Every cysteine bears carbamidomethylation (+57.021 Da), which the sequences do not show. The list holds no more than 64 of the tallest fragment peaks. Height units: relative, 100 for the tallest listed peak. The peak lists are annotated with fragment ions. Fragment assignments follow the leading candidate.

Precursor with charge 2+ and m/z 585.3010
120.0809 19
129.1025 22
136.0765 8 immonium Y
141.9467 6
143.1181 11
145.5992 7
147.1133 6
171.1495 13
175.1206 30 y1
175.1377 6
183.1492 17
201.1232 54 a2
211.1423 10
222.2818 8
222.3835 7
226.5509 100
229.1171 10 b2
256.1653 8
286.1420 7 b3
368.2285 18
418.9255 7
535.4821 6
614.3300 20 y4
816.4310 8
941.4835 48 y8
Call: DLGGNVYIYR
Assignment confidence: very likely
Close rivals: nothing close
Modifications: none
Calculated monoisotopic mass: 1168.5877 Da
Precursor error: -0.2 ppm
Explained intensity: 39%
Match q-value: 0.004
Measured neutral mass: 1168.587 Da
Order not shown by the fragments: D1-L2, G4-V6, Y7-Y9

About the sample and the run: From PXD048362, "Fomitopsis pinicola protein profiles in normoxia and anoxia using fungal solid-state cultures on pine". Species sampled: Fomitopsis pinicola. Peptides were produced with trypsin as the protease. Spectrometer: Orbitrap Exploris 480.